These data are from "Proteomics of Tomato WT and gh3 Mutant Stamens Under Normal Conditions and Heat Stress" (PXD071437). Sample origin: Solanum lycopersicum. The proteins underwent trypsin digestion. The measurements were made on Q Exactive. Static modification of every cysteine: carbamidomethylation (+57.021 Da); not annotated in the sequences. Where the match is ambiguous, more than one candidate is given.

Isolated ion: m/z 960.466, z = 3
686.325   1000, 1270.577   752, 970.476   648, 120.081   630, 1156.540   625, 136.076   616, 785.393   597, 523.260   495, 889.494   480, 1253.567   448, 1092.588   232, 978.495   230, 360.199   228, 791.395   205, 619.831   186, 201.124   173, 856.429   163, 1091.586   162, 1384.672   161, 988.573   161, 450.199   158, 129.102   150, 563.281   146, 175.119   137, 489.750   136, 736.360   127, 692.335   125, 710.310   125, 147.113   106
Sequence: YSQAIDLYTQAIELNGENAVYYANR, confident, 99%
PTMs: none; Chemical formula: C128H191N33O43; Bonds covered: 13 of 24; Residues the ladder does not order: Y1-A4, D6-L7, Y8-E13, G16-E17, A23-N24
Assigned peaks: imm. Y (136.076) | y1 (175.119) | y3 (360.199) | b4 (450.199) | y4 (523.260) | b5 (563.281) | y5 (686.325) | y12++ (692.335) | y6 (785.393) | b7 (791.395) | y7 (856.429) | y8 (970.476) | y10 (1156.540) | y11 (1270.577)